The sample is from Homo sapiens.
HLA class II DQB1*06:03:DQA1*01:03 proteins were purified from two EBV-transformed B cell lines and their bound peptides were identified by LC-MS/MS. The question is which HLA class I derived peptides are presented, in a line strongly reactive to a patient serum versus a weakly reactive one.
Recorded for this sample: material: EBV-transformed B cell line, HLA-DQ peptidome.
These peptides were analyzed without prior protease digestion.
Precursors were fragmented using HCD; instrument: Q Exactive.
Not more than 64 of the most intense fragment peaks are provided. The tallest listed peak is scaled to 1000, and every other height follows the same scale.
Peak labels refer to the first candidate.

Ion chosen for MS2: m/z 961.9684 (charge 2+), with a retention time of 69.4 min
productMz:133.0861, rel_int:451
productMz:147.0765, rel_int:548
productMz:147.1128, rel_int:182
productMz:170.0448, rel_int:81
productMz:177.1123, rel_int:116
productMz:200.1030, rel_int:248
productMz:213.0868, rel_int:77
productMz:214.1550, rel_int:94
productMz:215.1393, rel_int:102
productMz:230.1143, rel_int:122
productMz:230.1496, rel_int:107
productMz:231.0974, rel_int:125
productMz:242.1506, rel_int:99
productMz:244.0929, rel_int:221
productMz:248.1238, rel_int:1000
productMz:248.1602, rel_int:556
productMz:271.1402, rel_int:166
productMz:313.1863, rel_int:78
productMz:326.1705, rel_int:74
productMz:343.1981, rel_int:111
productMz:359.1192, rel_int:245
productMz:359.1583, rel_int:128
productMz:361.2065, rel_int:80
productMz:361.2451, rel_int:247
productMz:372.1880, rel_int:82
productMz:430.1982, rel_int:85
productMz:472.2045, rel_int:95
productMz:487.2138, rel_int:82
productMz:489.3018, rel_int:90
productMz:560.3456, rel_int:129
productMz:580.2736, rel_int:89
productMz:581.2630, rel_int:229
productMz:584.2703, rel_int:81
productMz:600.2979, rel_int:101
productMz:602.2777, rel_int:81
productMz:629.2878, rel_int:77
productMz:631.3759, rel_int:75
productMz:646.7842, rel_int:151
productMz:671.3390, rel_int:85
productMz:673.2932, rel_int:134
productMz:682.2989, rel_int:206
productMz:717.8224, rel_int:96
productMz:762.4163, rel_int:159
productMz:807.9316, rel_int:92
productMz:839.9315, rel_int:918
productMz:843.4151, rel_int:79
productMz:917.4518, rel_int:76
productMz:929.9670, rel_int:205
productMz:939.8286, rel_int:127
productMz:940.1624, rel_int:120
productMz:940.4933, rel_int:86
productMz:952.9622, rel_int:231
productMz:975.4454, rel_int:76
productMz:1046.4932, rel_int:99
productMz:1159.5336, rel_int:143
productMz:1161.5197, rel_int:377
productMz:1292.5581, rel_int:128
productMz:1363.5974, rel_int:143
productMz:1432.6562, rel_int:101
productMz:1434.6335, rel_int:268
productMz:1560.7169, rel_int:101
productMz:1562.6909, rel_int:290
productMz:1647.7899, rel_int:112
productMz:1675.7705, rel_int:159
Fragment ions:
147.1128 y(1) +K
248.1602 y(2) +T
361.2451 y(3) +I
489.3018 y(4) +Q
560.3456 y(5) +A
631.3759 y(6) +A
762.4163 y(7) +M
839.9315 y(15)++
975.4454 b(8)
1046.4932 b(9) +A
1161.5197 b(10) +D
581.2630 b(10)++
1292.5581 b(11) +M
646.7842 b(11)++
1363.5974 b(12) +A
682.2989 b(12)++
1434.6335 b(13) +A
717.8224 b(13)++
1562.6909 b(14) +Q
1675.7705 b(15) +I
230.1496 y(2)-H2O
584.2703 b(5)-NH3
673.2932 b(12)-H2O++
1647.7899 a(15)
952.9622 precursor-H2O++
200.1030 int. AQ
214.1550 int. QI-CO
215.1393 int. IT
242.1506 int. QI
271.1402 int. AAQ
313.1863 int. AQI
343.1981 int. QIT
359.1583 int. TAAD
Interpretation: EDLRSW[+15.9949]TAADMAAQITK (confidence 0.99)
PTMs: oxidation on W6; Molecular formula: C81H131N23O29S; Precursor error: +1.0 ppm; Explained intensity: 55%; Cleavages seen: 10 of 16; Residues the ladder does not order: E1-D2, L3-A8